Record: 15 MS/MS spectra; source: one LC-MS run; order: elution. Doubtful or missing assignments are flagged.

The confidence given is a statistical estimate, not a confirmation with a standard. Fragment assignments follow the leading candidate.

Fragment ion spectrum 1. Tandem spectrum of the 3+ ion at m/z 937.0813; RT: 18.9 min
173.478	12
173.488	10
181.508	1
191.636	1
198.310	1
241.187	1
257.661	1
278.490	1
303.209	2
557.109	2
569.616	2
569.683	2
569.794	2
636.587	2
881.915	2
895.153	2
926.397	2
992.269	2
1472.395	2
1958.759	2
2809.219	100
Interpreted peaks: -
Likeliest peptide: no confident match

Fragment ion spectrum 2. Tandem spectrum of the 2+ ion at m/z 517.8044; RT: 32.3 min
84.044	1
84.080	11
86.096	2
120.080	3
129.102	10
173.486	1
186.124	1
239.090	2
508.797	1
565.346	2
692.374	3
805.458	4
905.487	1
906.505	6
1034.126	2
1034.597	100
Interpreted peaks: 692.374 [y7], 805.458 [y8 +I], 906.505 [y9 +T], 508.797 [precursor-H2O++], 1034.597 [precursor], 84.044 [imm. Q-NH3], 84.080 [imm. K-NH3], 86.096 [imm. L/I], 120.080 [imm. F]
Likeliest peptide: KTIGKGFQGV
Estimated confidence: highly likely
Mods: none | Intensity explained: 88% | Taxon: Homo sapiens | Residues the ladder does not order: G4-V10

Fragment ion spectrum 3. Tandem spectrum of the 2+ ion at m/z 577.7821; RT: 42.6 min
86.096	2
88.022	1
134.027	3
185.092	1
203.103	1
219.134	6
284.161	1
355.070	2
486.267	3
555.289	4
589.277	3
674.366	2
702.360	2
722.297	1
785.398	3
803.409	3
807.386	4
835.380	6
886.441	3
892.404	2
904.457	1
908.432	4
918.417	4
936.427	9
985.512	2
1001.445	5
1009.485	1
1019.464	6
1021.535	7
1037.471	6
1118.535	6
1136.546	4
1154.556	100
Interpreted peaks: 219.134 [y2 +TV], 936.427 [b8], 1037.471 [b9 +T], 835.380 [y7-H2O], 284.161 [b3-H2O], 918.417 [b8-H2O], 1019.464 [b9-H2O], 908.432 [a8], 1009.485 [a9], 1154.556 [precursor]
Likeliest peptide: TVTRMESMTV
Estimated confidence: about even

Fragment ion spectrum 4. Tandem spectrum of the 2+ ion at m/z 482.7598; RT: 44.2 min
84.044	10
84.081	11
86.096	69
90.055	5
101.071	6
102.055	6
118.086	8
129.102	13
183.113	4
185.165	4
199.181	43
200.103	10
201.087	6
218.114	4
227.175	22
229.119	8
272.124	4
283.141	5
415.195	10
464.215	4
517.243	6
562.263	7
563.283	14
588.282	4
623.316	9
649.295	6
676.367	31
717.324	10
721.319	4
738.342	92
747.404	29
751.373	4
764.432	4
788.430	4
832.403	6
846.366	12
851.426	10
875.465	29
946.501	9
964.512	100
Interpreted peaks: 90.055 [y1 +A], 623.316 [y6], 738.342 [y7 +D], 851.426 [y8 +I], 227.175 [b2 +LI], 788.430 [b7], 875.465 [b8 +S], 721.319 [y7-NH3], 199.181 [a2], 964.512 [precursor], 229.119 [int ID], 415.195 [int DGKN], 84.081 [imm. K-NH3], 86.096 [imm. L/I]
Likeliest peptide: LIDGKNFSA
Estimated confidence: highly likely
Mods: none | Intensity explained: 65% | Taxon: Homo sapiens | Residues the ladder does not order: G4-F7
Probable co-eluting peptide: AM[Oxidation]LGQAEEV, charge 2, m/z 482.23; its peaks: 118.086 [y1], 517.243 [b5], 588.282 [b6], 717.324 [b7], 846.366 [b8]

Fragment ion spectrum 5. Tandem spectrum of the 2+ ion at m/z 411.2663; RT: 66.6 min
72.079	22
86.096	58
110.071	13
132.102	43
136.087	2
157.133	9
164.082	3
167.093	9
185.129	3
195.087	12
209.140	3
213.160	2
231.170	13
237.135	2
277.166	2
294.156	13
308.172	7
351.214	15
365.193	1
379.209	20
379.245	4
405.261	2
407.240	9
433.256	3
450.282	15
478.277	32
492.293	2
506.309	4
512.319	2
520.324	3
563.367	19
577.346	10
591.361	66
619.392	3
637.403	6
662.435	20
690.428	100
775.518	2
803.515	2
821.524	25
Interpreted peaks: 132.102 [y1 +L], 231.170 [y2 +V], 637.403 [y6], 185.129 [b2 +AL], 379.209 [b4 +GH], 478.277 [b5 +V], 591.361 [b6 +I], 690.428 [b7 +V], 213.160 [y2-H2O], 157.133 [a2], 351.214 [a4], 450.282 [a5], 563.367 [a6], 662.435 [a7], 821.524 [precursor], 167.093 [int GH-CO], 195.087 [int GH], 209.140 [int HV-CO], 237.135 [int HV], 294.156 [int GHV], 308.172 [int LGH], 407.240 [int LGHV], 72.079 [imm. V], 86.096 [imm. L/I], 110.071 [imm. H]
Likeliest peptide: ALGHVIVL
Estimated confidence: highly likely
Mods: none | Intensity explained: 93% | Taxon: Homo sapiens | Residues the ladder does not order: A1-L2, G3-H4

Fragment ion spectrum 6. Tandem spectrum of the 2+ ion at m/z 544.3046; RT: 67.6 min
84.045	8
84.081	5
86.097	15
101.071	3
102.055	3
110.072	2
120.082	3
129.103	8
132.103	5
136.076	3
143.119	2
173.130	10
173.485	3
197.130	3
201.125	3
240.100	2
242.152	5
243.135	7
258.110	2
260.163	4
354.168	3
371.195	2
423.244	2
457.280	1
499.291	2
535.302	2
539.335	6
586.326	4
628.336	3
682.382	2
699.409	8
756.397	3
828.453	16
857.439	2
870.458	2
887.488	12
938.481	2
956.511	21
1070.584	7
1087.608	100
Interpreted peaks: 132.103 [y1 +L], 260.163 [y2 +Q], 887.488 [y7], 201.125 [b2 +SL], 457.280 [b4 +KQ], 586.326 [b5 +E], 699.409 [b6 +L], 828.453 [b7 +E], 956.511 [b8 +Q], 242.152 [y2-H2O], 243.135 [y2-NH3], 371.195 [y3-H2O], 870.458 [y7-NH3], 682.382 [b6-NH3], 173.130 [a2], 535.302 [precursor-H2O++], 1087.608 [precursor], 499.291 [int LKQE], 84.045 [imm. E-H2O], 84.081 [imm. K-NH3], 86.097 [imm. L/I], 101.071 [imm. Q], 102.055 [imm. E]
Likeliest peptide: SLKQELEQL
Estimated confidence: almost certain
Mods: none | Intensity explained: 82% | Taxon: Homo sapiens | Residues the ladder does not order: S1-L2, K3-Q4

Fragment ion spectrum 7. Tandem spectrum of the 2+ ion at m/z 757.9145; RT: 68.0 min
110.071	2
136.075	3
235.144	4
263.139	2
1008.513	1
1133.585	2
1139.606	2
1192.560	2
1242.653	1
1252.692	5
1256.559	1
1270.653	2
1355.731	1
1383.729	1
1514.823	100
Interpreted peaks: 1139.606 [y10], 1252.692 [y11 +I], 263.139 [b2 +YV], 1133.585 [b10], 1270.653 [b11 +H], 1383.729 [b12 +L], 235.144 [a2], 1242.653 [a11], 1355.731 [a12], 1514.823 [precursor], 110.071 [imm. H], 136.075 [imm. Y]
Likeliest peptide: YVIDLEKGSQHLI
Estimated confidence: highly likely
Mods: none | Intensity explained: 97% | Taxon: Homo sapiens | Residues the ladder does not order: Y1-V2, D4-Q10

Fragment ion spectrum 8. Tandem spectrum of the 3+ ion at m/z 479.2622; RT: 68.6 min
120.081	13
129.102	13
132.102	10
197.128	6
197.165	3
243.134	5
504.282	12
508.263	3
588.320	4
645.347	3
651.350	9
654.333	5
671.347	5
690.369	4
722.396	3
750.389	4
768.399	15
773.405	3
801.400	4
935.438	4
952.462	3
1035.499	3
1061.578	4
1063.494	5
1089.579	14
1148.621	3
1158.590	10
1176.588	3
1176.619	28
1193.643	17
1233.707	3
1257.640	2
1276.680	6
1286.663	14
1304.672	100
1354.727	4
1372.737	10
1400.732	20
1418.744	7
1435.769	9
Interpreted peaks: 132.102 [y1 +I], 654.333 [y12++], 504.282 [b4], 651.350 [b5 +F], 1089.579 [b10], 1176.619 [b11 +S], 1304.672 [b12 +Q], 243.134 [y2-NH3], 671.347 [y7-NH3], 768.399 [y8-NH3], 1176.588 [y11-H2O], 1158.590 [b11-H2O], 1286.663 [b12-H2O], 1148.621 [a11], 1276.680 [a12], 1435.769 [precursor], 120.081 [imm. F]
Likeliest peptide: KLFDFPGRGASQI
Estimated confidence: highly likely
Mods: none | Intensity explained: 66% | Taxon: Homo sapiens | Residues the ladder does not order: L2-D4, P6-A10

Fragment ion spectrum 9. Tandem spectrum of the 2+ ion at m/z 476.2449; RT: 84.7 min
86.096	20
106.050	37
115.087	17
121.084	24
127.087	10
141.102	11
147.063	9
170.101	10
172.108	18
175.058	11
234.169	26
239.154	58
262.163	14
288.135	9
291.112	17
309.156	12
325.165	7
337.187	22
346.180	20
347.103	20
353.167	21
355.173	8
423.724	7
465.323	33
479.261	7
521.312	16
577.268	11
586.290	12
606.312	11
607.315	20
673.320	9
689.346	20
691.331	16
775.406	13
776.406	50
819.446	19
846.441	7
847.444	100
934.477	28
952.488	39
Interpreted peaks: -
Likeliest peptide: no confident match

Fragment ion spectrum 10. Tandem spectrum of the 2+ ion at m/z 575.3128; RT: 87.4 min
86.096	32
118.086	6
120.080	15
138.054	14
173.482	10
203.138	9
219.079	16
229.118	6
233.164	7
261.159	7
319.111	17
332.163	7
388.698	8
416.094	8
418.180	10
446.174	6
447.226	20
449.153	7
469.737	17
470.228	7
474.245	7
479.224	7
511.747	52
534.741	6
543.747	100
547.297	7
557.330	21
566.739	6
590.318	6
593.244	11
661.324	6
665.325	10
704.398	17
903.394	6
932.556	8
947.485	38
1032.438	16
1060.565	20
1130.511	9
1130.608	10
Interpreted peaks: 203.138 [y2 +LA], 261.159 [b2 +FL], 590.318 [b5 +SEL], 947.485 [b8 +TQQ], 1060.565 [b9 +L], 233.164 [a2], 86.096 [imm. L/I], 120.080 [imm. F]
Likeliest peptide: FLSELTQQLA
Estimated confidence: more likely than not

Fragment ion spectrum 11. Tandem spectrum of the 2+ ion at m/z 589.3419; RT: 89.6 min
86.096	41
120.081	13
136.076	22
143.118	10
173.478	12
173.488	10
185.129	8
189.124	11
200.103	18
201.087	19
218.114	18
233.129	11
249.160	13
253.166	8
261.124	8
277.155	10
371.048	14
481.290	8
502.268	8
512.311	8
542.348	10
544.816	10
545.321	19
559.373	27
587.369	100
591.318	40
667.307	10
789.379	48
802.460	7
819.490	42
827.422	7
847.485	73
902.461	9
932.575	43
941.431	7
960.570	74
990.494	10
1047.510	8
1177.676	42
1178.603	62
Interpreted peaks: 218.114 [y2 +QA], 591.318 [y5 +PYI], 587.369 [b5], 847.485 [b7 +PY], 960.570 [b8 +I], 544.816 [b9++ +Q], 200.103 [y2-H2O], 201.087 [y2-NH3], 253.166 [b2-NH3], 559.373 [a5], 819.490 [a7], 932.575 [a8], 1177.676 [precursor], 233.129 [int PY-CO], 249.160 [int YI-CO], 261.124 [int PY], 277.155 [int YI], 502.268 [int PYIQ], 86.096 [imm. L/I], 120.081 [imm. F], 136.076 [imm. Y]
Likeliest peptide: RLFGIPYIQA
Estimated confidence: highly likely
Mods: none | Intensity explained: 70% | Taxon: Homo sapiens | Residues the ladder does not order: R1-I5, P6-Y7
Probable co-eluting peptide: ALLDVSNNYGI, charge 2, m/z 589.81; its peaks: 185.129 [b2], 189.124 [y2], 512.311 [b5], 667.307 [y6], 827.422 [b8], 990.494 [b9], 1047.510 [b10]

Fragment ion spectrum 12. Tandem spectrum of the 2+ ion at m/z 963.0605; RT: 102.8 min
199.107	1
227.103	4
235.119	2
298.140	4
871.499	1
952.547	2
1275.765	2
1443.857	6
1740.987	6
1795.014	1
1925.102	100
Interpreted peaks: 952.547 [y9], 1275.765 [y12 +PLL], 1443.857 [y14 +PA], 1740.987 [y17 +PEA], 1925.102 [precursor]
Likeliest peptide: ALPEAPAPLLPHITATSLL
Estimated confidence: about even

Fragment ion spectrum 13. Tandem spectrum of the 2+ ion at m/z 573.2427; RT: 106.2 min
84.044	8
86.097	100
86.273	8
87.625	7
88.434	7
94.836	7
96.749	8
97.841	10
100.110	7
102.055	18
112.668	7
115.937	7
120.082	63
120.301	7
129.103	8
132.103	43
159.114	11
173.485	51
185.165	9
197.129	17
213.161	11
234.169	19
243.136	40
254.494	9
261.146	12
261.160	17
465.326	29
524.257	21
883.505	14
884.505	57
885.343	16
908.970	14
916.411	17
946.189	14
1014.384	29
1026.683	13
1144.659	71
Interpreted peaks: -
Likeliest peptide: no peptide assigned

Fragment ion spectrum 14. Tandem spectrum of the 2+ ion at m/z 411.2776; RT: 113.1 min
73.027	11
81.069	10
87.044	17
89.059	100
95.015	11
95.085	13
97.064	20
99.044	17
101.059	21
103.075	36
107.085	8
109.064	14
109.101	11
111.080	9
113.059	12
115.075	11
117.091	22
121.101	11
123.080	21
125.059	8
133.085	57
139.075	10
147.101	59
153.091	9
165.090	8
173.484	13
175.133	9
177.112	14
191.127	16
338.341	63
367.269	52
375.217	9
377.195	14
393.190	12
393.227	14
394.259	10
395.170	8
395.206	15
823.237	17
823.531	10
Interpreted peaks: -
Likeliest peptide: none found

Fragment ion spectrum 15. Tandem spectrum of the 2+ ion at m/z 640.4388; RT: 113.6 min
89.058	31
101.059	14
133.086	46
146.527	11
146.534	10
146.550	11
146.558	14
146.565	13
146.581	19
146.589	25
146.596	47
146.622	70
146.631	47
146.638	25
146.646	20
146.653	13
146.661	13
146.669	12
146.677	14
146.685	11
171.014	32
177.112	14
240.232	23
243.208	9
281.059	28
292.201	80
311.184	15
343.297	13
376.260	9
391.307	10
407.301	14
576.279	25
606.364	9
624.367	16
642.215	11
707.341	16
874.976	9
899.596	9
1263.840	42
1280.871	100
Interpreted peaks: -
Likeliest peptide: unassigned

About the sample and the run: The sample was taken from Homo sapiens. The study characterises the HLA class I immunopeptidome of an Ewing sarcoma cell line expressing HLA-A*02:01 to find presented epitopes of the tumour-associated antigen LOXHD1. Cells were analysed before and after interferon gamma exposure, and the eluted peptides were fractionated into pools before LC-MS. Conditions of this sample: run type: fraction series; strain: SK-N-MC expressing HLA-A*02:01; material: cells; health: Ewing sarcoma; treatment: untreated; extract: HLA class I peptides (bb7.2 immunoprecipitation); fraction: 5. No protease step here; the peptides were measured undigested. The measurements were made on Orbitrap Fusion.